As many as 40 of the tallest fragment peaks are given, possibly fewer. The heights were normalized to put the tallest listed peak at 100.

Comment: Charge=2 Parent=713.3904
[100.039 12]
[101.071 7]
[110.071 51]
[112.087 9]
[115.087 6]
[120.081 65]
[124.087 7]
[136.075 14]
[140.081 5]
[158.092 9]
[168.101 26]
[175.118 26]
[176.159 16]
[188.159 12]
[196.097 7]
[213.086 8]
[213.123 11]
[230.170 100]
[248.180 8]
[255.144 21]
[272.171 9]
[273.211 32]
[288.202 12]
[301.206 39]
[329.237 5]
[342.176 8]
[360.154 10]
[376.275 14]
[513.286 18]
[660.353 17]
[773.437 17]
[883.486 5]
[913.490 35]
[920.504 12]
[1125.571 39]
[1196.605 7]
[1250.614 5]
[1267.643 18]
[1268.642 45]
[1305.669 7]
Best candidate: [TMT6plex]-APDFIFFSPR (very strong, 99%)
PTMs: a TMT 6/10/11-plex tag on the N-terminus
Molecular formula: C67[13C]4H101N14[15N]O16
Calculated monoisotopic mass: 1424.7655 Da
Intensity explained: 61%
Bond coverage: 7 of 9
Taxon: Nematostella vectensis
Measured neutral mass: 1424.766 Da
Assignments: 112.087 immonium R-NH3; 120.081 immonium F; 158.092 y1-NH3; 175.118 y1; 213.086 internal PD; 230.170 tag ion; 255.144 y2-NH3; 272.171 y2; 273.211 a1; 301.206 b1; 342.176 y3-NH3; 360.154 internal PDF; 513.286 b3; 660.353 b4; 773.437 b5; 913.490 y7; 920.504 b6; 1125.571 y9

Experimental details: This sample is of Nematostella vectensis origin. Conditions of this sample: material: decellularized mesoglea (extracellular matrix). The enzyme used for digestion was trypsin. Instrument | Q Exactive.